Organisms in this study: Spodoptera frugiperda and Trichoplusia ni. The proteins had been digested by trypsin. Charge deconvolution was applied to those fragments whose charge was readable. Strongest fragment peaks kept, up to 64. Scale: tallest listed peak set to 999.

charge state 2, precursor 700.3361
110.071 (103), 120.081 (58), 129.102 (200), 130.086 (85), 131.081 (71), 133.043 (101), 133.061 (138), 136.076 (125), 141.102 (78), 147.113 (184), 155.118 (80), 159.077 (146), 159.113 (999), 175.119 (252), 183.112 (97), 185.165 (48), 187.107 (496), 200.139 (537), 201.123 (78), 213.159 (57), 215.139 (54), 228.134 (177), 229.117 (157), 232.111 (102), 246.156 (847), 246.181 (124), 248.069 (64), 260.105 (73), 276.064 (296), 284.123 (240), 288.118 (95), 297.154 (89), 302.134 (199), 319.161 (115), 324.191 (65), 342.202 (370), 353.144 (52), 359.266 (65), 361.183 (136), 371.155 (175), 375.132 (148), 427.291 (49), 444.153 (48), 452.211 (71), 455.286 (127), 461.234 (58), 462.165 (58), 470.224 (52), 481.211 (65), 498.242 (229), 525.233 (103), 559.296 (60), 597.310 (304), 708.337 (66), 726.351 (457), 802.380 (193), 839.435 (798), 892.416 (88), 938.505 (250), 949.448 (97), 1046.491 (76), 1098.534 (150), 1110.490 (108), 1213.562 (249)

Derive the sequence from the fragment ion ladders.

The precursor ion at m/z 700.3361 carries charge 2+, so its neutral mass is 1398.658 Da.

The y ladder begins at 19.018 (water plus a proton) and is read from the C-terminus:
y1 175.119: +156.101 = R
y2 246.156: +71.037 = A
y3 361.183: +115.027 = D
y4 498.242: +137.059 = H
y5 597.310: +99.068 = V
y6 726.351: +129.041 = E
y7 839.435: +113.084 = L/I
y8 938.505: +99.070 = V
y9 1098.534: +160.029 = C(+57.02)
y10 1213.562: +115.028 = D
Delta mass, final y ion to intact peptide (MH+): 186.10 = perhaps S + V (order unknown)

b-ion series, N-terminus onward, starting at 1.007 (a proton):
b2 187.107: +186.100 = perhaps S + V (order unknown)
b3 302.134: +115.027 = D
b4 462.165: +160.031 = C(+57.02)

Partial sequence: <gap 186.100>DC(+57.02)VLEVHDAR. Each L may be isoleucine.

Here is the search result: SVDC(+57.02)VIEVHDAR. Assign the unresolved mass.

186.100: SV, 186.100 by calculation
The peptide's calculated mass is 1398.656 Da.

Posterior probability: 99%
Fragment assignments: 159.113: a2, 246.156: y2, 839.435: y7, 187.107: b2, 726.351: y6, 342.202: int(VIE), 597.310: y5, 276.064: int(DC(+57.02)), 175.119: y1, 938.505: y8, 1213.562: y10, 284.123: b3-H2O, 498.242: y4, 302.134: b3, 229.117: int(EV), 1098.534: y9, 375.132: int(VDC(+57.02)), 361.183: y3, 110.071: imm H, 232.111: int(C(+57.02)V-CO), 133.043: imm C(cam), 201.123: int(EV-CO), 260.105: int(C(+57.02)V), 708.337: y6-H2O, 481.211: y4-NH3, 324.191: int(VIE-H2O), 248.069: int(DC(+57.02)-CO), 462.165: b4, 213.159: int(VI), 185.165: int(VI-CO), 444.153: b4-H2O